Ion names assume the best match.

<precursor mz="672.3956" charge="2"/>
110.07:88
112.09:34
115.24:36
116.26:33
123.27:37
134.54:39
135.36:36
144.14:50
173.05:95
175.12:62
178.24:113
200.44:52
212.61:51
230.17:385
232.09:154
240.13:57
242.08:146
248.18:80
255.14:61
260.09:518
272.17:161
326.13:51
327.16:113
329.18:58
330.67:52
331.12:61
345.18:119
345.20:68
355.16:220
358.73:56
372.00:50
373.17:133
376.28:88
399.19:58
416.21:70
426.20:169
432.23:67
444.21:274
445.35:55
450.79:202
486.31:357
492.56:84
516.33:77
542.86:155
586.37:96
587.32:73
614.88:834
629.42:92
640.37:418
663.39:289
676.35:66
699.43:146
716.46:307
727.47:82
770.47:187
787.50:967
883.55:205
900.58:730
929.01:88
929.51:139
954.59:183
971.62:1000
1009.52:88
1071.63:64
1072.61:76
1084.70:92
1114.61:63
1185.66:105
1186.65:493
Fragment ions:
y1 +R	175.12
y2 +P	272.17
y4 +SK[TMT6plex]	716.46
y5 +A	787.50
y6 +I	900.58
y6(2+)	450.79
y7 +A	971.62
y7(2+)	486.31
y8 +I	1084.70
y8(2+)	542.86
y9(2+) +S	586.37
y10(2+) +G	614.88
b2 +DG	173.05
b3 +S	260.09
b4 +I	373.17
b5 +A	444.21
b9	1072.61
y2-NH3	255.14
y4-NH3	699.43
y5-NH3	770.47
y6-NH3	883.55
y7-NH3	954.59
b3-H2O	242.08
b4-H2O	355.16
b5-H2O	426.20
a3	232.09
a4	345.18
a5	416.21
precursor-H2O(2+)	663.39
int(GSIA)	329.18
int(ASK[TMT6plex])	516.33
int(IASK[TMT6plex])	629.42
immonium R-NH3	112.09
tag ion	230.17
Candidates:
1. DGSIAIASK[TMT6plex]PR (confidence 0.99)
PTMs: a TMT 6/10/11-plex tag on K9; Calculated monoisotopic mass: 1342.7772 Da; Precursor error: -0.4 ppm; Explained intensity: 73%; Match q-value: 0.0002; Measured neutral mass: 1342.777 Da

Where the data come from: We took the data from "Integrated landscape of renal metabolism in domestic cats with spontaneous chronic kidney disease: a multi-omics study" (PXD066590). The biological source of the sample is Felis catus. Proteolysis: trypsin. MS used: Orbitrap Fusion Lumos.